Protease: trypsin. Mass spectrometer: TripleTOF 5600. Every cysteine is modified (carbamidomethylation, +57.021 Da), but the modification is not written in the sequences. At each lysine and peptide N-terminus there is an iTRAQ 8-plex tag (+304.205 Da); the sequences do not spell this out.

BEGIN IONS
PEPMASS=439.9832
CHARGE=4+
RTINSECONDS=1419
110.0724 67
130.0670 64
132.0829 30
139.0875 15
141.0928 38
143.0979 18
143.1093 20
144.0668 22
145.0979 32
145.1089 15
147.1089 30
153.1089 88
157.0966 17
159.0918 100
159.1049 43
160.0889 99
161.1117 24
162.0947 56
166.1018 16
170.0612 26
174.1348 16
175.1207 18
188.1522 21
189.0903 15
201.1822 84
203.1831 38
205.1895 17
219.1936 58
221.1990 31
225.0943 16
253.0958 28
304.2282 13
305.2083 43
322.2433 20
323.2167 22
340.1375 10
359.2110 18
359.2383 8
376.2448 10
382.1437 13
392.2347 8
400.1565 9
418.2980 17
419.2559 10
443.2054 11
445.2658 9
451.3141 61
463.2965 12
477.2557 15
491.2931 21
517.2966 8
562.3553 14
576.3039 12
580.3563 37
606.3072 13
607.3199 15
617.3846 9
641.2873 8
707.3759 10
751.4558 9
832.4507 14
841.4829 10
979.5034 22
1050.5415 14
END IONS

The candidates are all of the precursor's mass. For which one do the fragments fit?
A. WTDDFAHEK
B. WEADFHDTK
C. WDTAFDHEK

C
A count of matched b and y ions gives 6 for A, 2 for B and 10 for C.

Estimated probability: 99%
Peak assignments: 159.0918 [Imm-W] | 110.0724 [Imm-H] | 451.3141 [y1] | 305.2083 [tag ion] | 580.3563 [y2] | 979.5034 [y5] | 491.2931 [b1] | 359.2110 [y3^2+] | 832.4507 [y4] | 562.3553 [y2-H2O] | 1050.5415 [y6] | 606.3072 [b2] | 463.2965 [a1] | 576.3039 [y7^2+] | 707.3759 [b3] | 400.1565 [internal FDH]